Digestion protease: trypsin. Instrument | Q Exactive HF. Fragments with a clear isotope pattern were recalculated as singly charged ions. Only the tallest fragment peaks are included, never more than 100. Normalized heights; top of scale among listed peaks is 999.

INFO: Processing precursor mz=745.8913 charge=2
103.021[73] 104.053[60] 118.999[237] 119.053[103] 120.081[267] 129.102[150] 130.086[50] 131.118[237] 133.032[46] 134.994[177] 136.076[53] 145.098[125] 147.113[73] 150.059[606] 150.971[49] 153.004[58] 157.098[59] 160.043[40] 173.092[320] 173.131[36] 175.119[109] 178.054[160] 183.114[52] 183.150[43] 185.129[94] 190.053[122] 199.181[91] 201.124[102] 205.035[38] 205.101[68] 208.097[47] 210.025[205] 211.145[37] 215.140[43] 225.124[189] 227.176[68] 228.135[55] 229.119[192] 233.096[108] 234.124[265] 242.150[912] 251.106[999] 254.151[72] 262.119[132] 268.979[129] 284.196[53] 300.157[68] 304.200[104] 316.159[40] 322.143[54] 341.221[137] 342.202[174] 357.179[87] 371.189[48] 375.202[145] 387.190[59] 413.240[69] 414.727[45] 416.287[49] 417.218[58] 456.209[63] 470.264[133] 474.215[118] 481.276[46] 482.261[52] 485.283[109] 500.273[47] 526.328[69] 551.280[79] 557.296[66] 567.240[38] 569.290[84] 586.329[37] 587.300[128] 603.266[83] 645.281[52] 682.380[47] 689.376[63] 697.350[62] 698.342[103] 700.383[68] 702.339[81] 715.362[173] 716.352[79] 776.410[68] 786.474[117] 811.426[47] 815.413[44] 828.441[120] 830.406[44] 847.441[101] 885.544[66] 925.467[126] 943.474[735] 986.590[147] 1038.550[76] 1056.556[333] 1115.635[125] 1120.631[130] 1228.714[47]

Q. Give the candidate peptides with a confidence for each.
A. LQVESSALDLLATM
Posterior probability: 99%

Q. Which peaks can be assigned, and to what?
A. 150.059 -> y1; 251.106 -> y2; 322.143 -> y3; 242.150 -> b2; 341.221 -> b3; 470.264 -> b4; 557.296 -> b5; 715.362 -> b7; 828.441 -> b8; 943.474 -> b9; 1056.556 -> b10; 233.096 -> y2-18; 417.218 -> y4-18; 225.124 -> b2-17; 697.350 -> b7-18; 698.342 -> b7-17; 811.426 -> b8-17; 925.467 -> b9-18; 1038.550 -> b10-18; 145.098 -> internal-AT-28; 173.092 -> internal-AT; 185.129 -> internal-AL; 199.181 -> internal-LL-28; 201.124 -> internal-VE-28; 227.176 -> internal-LL; 228.135 -> internal-QV; 229.119 -> internal-VE; 300.157 -> internal-ALD; 342.202 -> internal-LDL; 357.179 -> internal-QVE; 387.190 -> internal-SALD; 413.240 -> internal-ALDL; 104.053 -> Imm-M

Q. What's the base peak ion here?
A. That's y2 at m/z 251.106, in other words the last 2 residues (TM), charge 1+.